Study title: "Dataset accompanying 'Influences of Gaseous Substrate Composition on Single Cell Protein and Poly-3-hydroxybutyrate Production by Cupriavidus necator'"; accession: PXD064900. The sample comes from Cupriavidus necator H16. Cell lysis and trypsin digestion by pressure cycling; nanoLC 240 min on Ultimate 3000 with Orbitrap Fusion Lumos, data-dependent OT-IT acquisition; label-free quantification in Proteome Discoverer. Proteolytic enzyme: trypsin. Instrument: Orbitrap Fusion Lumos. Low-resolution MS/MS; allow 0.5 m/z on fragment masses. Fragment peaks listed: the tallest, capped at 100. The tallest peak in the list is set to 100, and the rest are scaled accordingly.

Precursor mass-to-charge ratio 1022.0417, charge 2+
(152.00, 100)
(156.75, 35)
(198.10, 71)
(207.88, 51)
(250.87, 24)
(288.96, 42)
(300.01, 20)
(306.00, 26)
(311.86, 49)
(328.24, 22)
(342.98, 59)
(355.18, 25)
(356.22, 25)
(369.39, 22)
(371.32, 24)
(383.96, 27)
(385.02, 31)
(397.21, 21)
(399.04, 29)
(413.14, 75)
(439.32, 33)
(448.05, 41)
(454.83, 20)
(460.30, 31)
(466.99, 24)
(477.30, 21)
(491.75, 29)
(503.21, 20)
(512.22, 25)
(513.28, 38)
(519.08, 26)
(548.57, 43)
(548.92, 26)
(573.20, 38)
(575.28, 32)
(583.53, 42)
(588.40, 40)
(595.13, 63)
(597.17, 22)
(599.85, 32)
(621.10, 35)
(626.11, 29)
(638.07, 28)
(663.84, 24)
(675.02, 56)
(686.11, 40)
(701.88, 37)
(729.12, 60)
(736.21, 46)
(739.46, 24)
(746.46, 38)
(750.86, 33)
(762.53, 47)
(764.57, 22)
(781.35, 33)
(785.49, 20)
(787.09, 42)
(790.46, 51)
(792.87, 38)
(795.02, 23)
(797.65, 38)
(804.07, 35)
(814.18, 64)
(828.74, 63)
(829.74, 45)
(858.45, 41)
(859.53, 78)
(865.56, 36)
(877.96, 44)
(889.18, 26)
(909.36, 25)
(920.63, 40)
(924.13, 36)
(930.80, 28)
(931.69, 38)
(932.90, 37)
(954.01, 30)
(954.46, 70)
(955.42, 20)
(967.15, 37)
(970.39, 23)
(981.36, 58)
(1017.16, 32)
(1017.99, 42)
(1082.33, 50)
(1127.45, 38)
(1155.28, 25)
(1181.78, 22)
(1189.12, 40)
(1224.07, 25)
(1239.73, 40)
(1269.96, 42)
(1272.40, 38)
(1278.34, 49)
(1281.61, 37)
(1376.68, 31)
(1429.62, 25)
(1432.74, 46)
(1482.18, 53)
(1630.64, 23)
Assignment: IEAVVVYNSNPVAVAPESGK (90%)
Theoretical neutral mass: 2042.0684 Da
Intensity explained: 9%
Cleavages seen: 6 of 19
Protein: Molybdopterin oxidoreductase (H16_A3292, Q0K6K5)
Position in protein: 384-403
Species: Cupriavidus necator
Order taken from the database: I1-A3, Y7-N10, P11-V14, A15-K20
Interpreted peaks:
413.14 → b4
512.22 → b5
588.40 → y6
865.56 → y17 2+
954.46 → y10
955.42 → y10 13C
1432.74 → y14
1630.64 → y16